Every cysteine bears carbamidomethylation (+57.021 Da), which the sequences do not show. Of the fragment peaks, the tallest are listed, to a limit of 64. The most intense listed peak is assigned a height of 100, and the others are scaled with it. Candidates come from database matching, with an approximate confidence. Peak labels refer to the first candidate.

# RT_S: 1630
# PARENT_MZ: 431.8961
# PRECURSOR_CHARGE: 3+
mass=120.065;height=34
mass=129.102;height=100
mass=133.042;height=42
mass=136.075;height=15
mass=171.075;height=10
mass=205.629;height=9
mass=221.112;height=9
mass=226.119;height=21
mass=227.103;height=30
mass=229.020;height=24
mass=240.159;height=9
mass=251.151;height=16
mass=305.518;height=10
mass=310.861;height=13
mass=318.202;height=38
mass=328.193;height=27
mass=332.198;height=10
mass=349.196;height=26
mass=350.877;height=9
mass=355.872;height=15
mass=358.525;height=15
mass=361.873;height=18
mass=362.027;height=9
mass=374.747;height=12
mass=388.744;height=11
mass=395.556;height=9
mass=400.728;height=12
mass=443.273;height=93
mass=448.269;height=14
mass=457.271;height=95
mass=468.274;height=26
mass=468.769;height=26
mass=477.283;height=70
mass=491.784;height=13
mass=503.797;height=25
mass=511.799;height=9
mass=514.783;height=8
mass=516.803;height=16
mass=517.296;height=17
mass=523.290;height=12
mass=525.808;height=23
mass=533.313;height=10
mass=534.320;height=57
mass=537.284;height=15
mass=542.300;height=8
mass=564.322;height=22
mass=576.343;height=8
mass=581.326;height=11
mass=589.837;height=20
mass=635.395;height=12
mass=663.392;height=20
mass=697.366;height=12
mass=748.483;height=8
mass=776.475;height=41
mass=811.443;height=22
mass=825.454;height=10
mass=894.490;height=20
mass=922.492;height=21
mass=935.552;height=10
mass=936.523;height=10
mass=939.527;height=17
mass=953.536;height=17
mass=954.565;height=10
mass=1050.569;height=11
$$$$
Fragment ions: none made
Peptide: unassigned
Measured neutral mass: 1292.666 Da

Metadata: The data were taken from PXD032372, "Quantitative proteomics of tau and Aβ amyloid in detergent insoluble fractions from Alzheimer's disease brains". The sample comes from Homo sapiens. The sample: material: frontal cortex; clinical group: Alzheimer's disease. The proteins were cleaved with Lys-N. MS2 spectra: HCD, acquired on Orbitrap Eclipse.